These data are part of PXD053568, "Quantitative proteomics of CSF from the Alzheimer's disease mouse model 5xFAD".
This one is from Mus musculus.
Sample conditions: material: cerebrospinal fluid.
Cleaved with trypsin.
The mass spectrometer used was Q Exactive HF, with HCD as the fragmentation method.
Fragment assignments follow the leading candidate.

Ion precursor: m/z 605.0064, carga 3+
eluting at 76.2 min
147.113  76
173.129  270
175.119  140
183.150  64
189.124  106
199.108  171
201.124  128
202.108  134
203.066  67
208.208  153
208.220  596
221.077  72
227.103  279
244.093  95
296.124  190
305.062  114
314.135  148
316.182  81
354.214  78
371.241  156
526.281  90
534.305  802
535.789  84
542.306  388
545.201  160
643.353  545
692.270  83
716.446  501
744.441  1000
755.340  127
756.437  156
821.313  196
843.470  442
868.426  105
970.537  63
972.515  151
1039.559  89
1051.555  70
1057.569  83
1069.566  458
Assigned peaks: 175.119 [y1 +R], 542.306 [y5], 643.353 [y6 +T], 756.437 [y7 +L], 843.470 [y8 +S], 972.515 [y9 +E], 1069.566 [y10 +P], 371.241 [b3 +RIT], 534.305 [b4 +Y], 316.182 [b5++ +P], 744.441 [b6 +L], 970.537 [b8 +PE], 1057.569 [b9 +S], 1051.555 [y10-H2O], 526.281 [y10-H2O++], 354.214 [b3-NH3], 1039.559 [b9-H2O], 716.446 [a6], 173.129 [internal SL-CO], 199.108 [internal PE-CO], 201.124 [internal SL], 227.103 [internal PE], 296.124 [internal PES-H2O], 314.135 [internal PES]
Call: RITYPLPESLTGNPVR
Confidence: 0.99
PTMs: none; Calculated mass: 1811.9894 Da; Error: +4.4 ppm; Bonds covered: 10 of 15; Source protein: Reelin (Reln, Q60841); Position in protein: 2819-2834; Order not fixed by the main ion series: R1-T3, G12-V15